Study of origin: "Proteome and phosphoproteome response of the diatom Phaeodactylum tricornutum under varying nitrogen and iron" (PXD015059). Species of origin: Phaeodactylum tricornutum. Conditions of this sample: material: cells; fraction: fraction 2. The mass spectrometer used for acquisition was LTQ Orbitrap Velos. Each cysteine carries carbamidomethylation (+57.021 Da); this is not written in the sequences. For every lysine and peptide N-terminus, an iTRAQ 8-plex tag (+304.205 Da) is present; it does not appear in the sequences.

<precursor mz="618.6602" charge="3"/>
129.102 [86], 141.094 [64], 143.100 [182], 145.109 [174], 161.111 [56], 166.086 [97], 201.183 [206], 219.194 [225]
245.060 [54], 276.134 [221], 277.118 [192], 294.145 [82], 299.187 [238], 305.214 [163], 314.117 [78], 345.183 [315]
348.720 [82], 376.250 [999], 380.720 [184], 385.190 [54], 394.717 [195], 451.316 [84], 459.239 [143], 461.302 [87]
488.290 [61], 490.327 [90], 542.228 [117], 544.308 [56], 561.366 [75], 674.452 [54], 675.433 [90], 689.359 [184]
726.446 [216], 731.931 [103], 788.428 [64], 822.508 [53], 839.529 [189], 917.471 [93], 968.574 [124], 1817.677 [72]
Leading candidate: APS(+79.97)M(+15.99)VELKQF (confidence 75%); alternatively AP(+15.99)S(+79.97)MVELKQF (confidence 20%)
Observed mass: 1852.959 Da
Peak assignments, taking the likeliest candidate:
166.09: y1
276.13: y2-18
277.12: y2-17
294.15: y2
305.21: whole tag
376.25: b1
561.37: int KQ
674.45: int LKQ
675.43: int ELK
689.36: b4-98
726.45: y3
731.93: b8-98^2+
788.43: b5-98
822.51: y4-17
839.53: y4
917.47: b6-98
968.57: y5